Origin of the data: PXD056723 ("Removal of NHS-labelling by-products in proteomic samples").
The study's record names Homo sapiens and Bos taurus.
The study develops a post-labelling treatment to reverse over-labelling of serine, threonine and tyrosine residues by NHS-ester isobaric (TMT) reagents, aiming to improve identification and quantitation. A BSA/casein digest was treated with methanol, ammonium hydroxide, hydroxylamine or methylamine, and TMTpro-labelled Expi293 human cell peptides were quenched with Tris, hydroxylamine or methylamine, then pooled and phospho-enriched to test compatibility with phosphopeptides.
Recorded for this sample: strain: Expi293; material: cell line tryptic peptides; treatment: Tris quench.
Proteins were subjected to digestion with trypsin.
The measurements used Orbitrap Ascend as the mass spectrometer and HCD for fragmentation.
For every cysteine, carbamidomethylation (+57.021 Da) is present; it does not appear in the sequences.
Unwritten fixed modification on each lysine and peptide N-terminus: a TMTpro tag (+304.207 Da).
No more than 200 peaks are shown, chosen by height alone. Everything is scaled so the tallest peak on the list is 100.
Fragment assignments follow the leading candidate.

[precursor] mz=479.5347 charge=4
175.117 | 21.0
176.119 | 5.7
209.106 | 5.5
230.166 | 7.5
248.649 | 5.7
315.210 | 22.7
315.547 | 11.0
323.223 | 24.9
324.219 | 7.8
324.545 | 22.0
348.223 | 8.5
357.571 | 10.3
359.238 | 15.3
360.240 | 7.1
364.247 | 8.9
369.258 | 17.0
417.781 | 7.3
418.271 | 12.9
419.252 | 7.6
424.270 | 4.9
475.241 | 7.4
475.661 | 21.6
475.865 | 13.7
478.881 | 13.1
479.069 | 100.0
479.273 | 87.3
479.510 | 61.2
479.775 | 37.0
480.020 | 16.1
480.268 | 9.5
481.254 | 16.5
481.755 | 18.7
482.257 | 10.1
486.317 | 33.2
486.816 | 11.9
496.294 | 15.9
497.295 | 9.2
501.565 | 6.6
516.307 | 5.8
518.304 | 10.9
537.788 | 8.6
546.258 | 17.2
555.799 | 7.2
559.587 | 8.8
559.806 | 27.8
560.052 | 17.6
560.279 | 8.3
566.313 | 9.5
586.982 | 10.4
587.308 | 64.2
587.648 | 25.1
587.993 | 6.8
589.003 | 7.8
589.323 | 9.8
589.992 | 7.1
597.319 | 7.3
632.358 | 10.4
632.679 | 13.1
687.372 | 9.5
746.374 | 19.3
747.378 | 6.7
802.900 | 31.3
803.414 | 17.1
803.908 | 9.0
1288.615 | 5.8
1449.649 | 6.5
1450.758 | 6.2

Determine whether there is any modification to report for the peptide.
Modifications to report: none.

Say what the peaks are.
175.117 → y(1) +R
546.258 → y(5)
746.374 → y(7) +TV
369.258 → b(1)++ +K
417.781 → b(2)++ +P
486.317 → b(3)++ +H
324.545 → b(3)+++
357.571 → b(4)+++ +V
424.270 → b(6)+++ +VT
176.119 → y(1) isotope
486.816 → b(3)++ isotope
747.378 → y(7) isotope

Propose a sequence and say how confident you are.
KPHVVTVAGENR [98%]

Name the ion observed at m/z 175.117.
m/z 175.117 is labelled y(1), which refers to the last residue (R), charge 1+.